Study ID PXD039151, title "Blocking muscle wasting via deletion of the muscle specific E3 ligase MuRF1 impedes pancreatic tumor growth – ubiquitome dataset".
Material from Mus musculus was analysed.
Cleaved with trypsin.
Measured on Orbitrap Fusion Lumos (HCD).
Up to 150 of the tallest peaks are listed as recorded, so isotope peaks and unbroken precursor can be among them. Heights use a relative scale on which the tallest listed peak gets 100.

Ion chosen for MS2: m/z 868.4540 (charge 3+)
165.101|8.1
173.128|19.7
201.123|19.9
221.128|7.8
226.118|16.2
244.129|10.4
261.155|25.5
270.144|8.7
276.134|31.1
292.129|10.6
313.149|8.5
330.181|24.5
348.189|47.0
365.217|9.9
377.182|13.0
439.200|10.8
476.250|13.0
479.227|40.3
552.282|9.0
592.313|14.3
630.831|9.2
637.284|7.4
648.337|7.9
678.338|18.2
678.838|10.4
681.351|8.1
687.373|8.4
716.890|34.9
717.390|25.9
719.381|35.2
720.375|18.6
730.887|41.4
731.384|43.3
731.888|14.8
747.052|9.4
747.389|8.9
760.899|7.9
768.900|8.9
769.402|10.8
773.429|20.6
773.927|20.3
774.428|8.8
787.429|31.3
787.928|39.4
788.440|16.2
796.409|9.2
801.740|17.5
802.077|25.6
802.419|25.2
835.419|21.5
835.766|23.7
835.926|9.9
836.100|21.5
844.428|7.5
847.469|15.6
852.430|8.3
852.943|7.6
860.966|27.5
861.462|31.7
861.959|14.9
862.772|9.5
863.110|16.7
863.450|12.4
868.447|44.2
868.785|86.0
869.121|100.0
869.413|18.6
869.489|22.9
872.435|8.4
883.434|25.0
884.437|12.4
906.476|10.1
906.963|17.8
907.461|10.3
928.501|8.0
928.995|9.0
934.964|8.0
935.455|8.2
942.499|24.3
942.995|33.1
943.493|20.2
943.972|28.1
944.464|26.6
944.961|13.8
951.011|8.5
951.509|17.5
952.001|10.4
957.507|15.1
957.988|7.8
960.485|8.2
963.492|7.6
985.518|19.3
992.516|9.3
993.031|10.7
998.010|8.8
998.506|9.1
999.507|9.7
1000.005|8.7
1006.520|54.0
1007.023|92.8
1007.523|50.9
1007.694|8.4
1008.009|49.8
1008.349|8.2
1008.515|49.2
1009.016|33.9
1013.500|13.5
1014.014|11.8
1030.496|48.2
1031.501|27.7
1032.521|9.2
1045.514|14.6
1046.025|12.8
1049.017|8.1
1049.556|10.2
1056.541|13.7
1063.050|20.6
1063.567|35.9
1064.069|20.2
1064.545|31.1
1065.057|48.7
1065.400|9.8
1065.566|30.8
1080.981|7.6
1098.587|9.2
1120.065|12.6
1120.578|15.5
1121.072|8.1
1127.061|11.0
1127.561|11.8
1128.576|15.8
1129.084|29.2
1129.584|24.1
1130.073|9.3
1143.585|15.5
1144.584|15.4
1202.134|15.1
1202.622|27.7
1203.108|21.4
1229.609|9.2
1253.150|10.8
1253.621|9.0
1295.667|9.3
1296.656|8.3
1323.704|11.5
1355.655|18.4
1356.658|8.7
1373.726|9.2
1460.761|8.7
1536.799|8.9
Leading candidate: VTFQLKAERSYHIFYQIMSNK - 0.99
Precursor error: +1.4 ppm
Share of listed intensity explained: 55%
Bond coverage: 14 of 20
Order taken from the database: V1-T2, A7-Y11, N20-K21
Peak identities: 869.121 -> p(3+) 13C2, 1007.023 -> b16(2+) 13C, 868.785 -> p(3+) 13C, 1006.520 -> b16(2+), 1007.523 -> b16(2+) 13C2, 1008.009 -> y16(2+), 1008.515 -> y16(2+) 13C, 1030.496 -> y8, 348.189 -> b3, 868.447 -> p(3+), 731.384 -> b12(2+) 13C, 730.887 -> b12(2+), 479.227 -> y4, 787.928 -> b13(2+) 13C, 1009.016 -> y16(2+) 13C2, 942.995 -> b15(2+) 13C, 861.462 -> b14(2+) 13C, 787.429 -> b13(2+), 1064.545 -> y17(2+), 1129.084 -> b18(2+) 13C, 943.972 -> y15(2+), 1031.501 -> y8 13C, 860.966 -> b14(2+), 261.155 -> y2, 883.434 -> y7, 330.181 -> b3-18, 942.499 -> b15(2+), 1129.584 -> b18(2+) 13C2, 835.419 -> y13-17(2+), 1063.050 -> b17(2+), 943.493 -> b15(2+) 13C2, 201.123 -> b2, 173.128 -> a2, 720.375 -> y6, 1128.576 -> b18(2+), 1143.585 -> y9, 1144.584 -> y9 13C, 1202.134 -> y19(2+), 861.959 -> b14(2+) 13C2, 731.888 -> b12(2+) 13C2, 592.313 -> y5, 377.182 -> int TFQ, 476.250 -> b4, 1120.065 -> b18-17(2+), 884.437 -> y7 13C, 1323.704 -> b11, 439.200 -> int FYQ, 244.129 -> y2-17, 835.926 -> y13-17(2+) 13C, 999.507 -> y16-17(2+), 998.506 -> b16-17(2+) 13C, 552.282 -> int IFYQ, 998.010 -> b16-17(2+), 1000.005 -> y16-17(2+) 13C, 1460.761 -> b12, 852.430 -> b14-17(2+), 934.964 -> y15-18(2+)